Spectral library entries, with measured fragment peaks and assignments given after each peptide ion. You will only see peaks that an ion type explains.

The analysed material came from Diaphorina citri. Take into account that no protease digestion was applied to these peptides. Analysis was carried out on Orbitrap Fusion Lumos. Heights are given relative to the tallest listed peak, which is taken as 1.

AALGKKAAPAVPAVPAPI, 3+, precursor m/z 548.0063
- 115.087[0.04] (a2)
- 141.102[0.09] (int AP-CO)
- 143.081[0.03] (b2)
- 169.097[0.27] (int AP)
- 186.124[0.03] (int GK)
- 197.128[0.03] (int VP)
- 211.144[0.03] (y2-H2O)
- 229.154[1.00] (y2)
- 240.134[0.02] (int AAP)
- 268.165[0.19] (int PAV)
- 300.191[0.02] (y3)
- 397.245[0.04] (y4)
- 436.256[0.07] (int PAVPA)
- 489.807[0.06] (b11^2)
- 524.327[0.03] (y17^3)
- 538.336[0.08] (b12^2)
- 552.346[0.03] (b6-NH3)
- 573.853[0.21] (b13^2)
- 623.386[0.13] (b14^2)
- 711.455[0.04] (b8)
- 879.540[0.02] (b10)
- 978.608[0.17] (b11)
- 1245.755[0.02] (b14)
Confidence in the match: very strong, 99%

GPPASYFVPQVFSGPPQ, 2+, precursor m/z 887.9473
- 101.071[0.04] (imm. Q)
- 120.081[0.11] (imm. F)
- 127.087[0.06] (a2)
- 136.076[0.08] (imm. Y)
- 141.102[0.03] (int PA-CO)
- 147.076[0.06] (y1)
- 155.082[0.12] (b2)
- 169.098[0.08] (int PA)
- 195.113[0.04] (int PP)
- 226.119[0.15] (y2-H2O)
- 244.129[0.35] (y2)
- 252.135[0.06] (b3)
- 266.150[0.15] (int PPA)
- 295.177[0.05] (a4)
- 323.172[0.15] (b4)
- 325.188[0.11] (int VPQ)
- 341.182[1.00] (y3)
- 353.184[0.07] (int PPAS)
- 392.194[0.03] (b5-H2O)
- 398.206[0.20] (y4)
- 410.204[0.05] (b5)
- 472.256[0.06] (int FVPQ)
- 485.236[0.08] (y5)
- 516.246[0.05] (int PPASY)
- 555.257[0.04] (b6-H2O)
- 559.290[0.06] (int PQVFS)
- 573.266[0.05] (b6)
- 614.296[0.03] (y6-H2O)
- 616.310[0.06] (int PQVFSG)
- 632.305[0.13] (y6)
- 663.318[0.05] (int PPASYF)
- 692.342[0.03] (a7)
- 702.321[0.06] (b7-H2O)
- 713.365[0.06] (y7-H2O)
- 720.335[0.13] (b7)
- 731.376[0.05] (y7)
- 791.411[0.07] (a8)
- 801.393[0.16] (b8-H2O)
- 819.406[0.30] (b8)
- 938.478[0.05] (y9-H2O)
- 956.486[0.57] (y9)
- 1055.559[0.03] (y10)
- 1143.577[0.05] (b11)
Confidence in the match: very strong, 99%

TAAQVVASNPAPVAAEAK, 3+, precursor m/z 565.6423
- 129.103[0.26] (y1-H2O)
- 141.103[0.07] (int PA-CO)
- 145.098[0.08] (a2)
- 169.098[0.07] (int PA)
- 169.134[0.07] (int PV-CO)
- 173.092[0.13] (b2)
- 197.129[0.05] (int PV)
- 200.104[0.05] (int AQ)
- 201.124[0.04] (y2-NH3)
- 202.083[0.03] (int SN)
- 218.150[0.07] (y2)
- 244.129[0.05] (b3)
- 268.166[0.06] (int APV)
- 285.666[0.03] (y6-H2O^2)
- 329.182[0.04] (y3-H2O)
- 339.202[0.05] (int APVA)
- 343.199[0.16] (y7^2)
- 372.188[0.08] (b4)
- 418.230[0.05] (y4)
- 427.245[0.04] (y9^2)
- 468.246[0.12] (int PVAAE)
- 471.257[0.14] (b5)
- 489.268[0.12] (y5)
- 539.282[0.08] (int PVAAEA)
- 570.327[0.12] (b6)
- 588.336[0.04] (y6)
- 641.366[0.08] (b7)
- 685.390[1.00] (y7)
- 710.386[0.06] (b8-H2O)
- 756.431[0.05] (y8)
- 824.428[0.12] (b9-H2O)
- 842.440[0.12] (b9)
- 853.480[0.19] (y9)
Confidence in the match: very strong, 99%

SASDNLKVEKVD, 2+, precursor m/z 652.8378
- 131.081[1.00] (a2)
- 159.076[0.84] (b2)
- 233.113[0.50] (y2)
- 246.109[0.17] (b3)
- 317.108[0.16] (int SDN)
- 357.212[0.23] (int KVE)
- 361.207[0.29] (y3)
- 456.283[0.13] (int VEKV)
- 458.151[0.14] (b5-NH3)
- 472.775[0.13] (y8^2)
- 485.310[0.18] (int KVEK)
- 490.249[0.20] (y4)
- 571.235[0.16] (b6-NH3)
- 573.804[0.49] (y10^2)
- 577.314[0.30] (b11-H2O^2)
- 586.319[0.53] (b11^2)
- 588.260[0.24] (b6)
- 609.319[0.16] (y11^2)
- 643.834[0.16] (precursor-H2O^2)
- 644.326[0.20] (precursor-NH3^2)
- 717.416[0.40] (y6)
- 815.425[0.40] (b8)
- 944.467[0.58] (b9)
- 1059.566[0.15] (y9)
- 1072.559[0.22] (b10)
- 1146.598[0.28] (y10)
Confidence in the match: very strong, 99%

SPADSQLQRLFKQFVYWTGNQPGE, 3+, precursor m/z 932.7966
- 101.070[0.05] (imm. Q)
- 120.080[0.13] (imm. F)
- 136.075[0.13] (imm. Y)
- 155.081[0.19] (int PG)
- 157.096[0.07] (a2)
- 159.091[0.09] (imm. W)
- 169.097[0.05] (int PA)
- 185.092[0.09] (b2)
- 205.080[0.12] (y2)
- 256.127[0.05] (b3)
- 284.125[0.10] (y3-H2O)
- 302.134[1.00] (y3)
- 371.157[0.08] (b4)
- 401.179[0.05] (int TGNQ)
- 412.181[0.06] (y4-H2O)
- 827.403[0.05] (b8)
- 873.466[0.08] (b15^2)
- 955.502[0.07] (a9)
- 983.500[0.09] (b9)
- 1048.045[0.05] (b17^2)
- 1068.576[0.05] (a10)
- 1096.561[0.11] (b10)
- 1184.103[0.10] (b20^2)
- 1226.625[0.06] (b11-NH3)
- 1239.612[0.08] (b21-NH3^2)
- 1243.646[0.20] (b11)
- 1248.134[0.17] (b21^2)
- 1248.626[0.32] (b21^2 iso1)
- 1371.730[0.05] (b12)
Confidence in the match: very strong, 99%

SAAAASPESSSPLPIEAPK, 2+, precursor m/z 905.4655
- 129.102[0.14] (y1-H2O)
- 143.081[0.09] (int AA)
- 159.076[0.21] (b2)
- 169.097[0.07] (int AP)
- 183.149[0.06] (int PL-CO)
- 185.092[0.16] (int SP)
- 199.108[0.08] (int PE-CO)
- 211.144[0.06] (int PL)
- 212.102[0.13] (b3-H2O)
- 214.118[0.13] (int AAA)
- 226.155[0.06] (y2-H2O)
- 227.102[0.13] (int PE)
- 230.113[0.60] (b3)
- 244.165[0.26] (y2)
- 256.128[0.17] (int ASP)
- 273.155[0.08] (a4)
- 283.140[0.26] (b4-H2O)
- 301.150[0.47] (b4)
- 314.134[0.12] (int SPE)
- 315.202[0.15] (y3)
- 327.166[0.11] (int AASP)
- 340.186[0.09] (int PIE)
- 344.195[0.08] (a5)
- 354.177[0.20] (b5-H2O)
- 372.187[0.23] (b5)
- 411.223[0.14] (int PIEA)
- 441.208[0.19] (b6-H2O)
- 444.244[0.12] (y4)
- 459.219[0.15] (b6)
- 621.361[0.08] (int PLPIEA)
- 654.381[0.69] (y6)
- 676.358[0.20] (y13^2)
- 864.519[0.48] (y8)
- 951.550[0.22] (y9)
- 1038.576[0.19] (y10)
- 1125.611[0.26] (y11)
- 1254.661[0.08] (y12)
- 1255.665[0.09] (y12 iso1)
- 1351.708[1.00] (y13)
- 1352.709[1.00] (y13 iso1)
- 1438.743[0.30] (y14)
- 1439.742[0.31] (y14 iso1)
- 1509.770[0.08] (y15)
- 1510.779[0.12] (y15 iso1)
Confidence in the match: very strong, 99%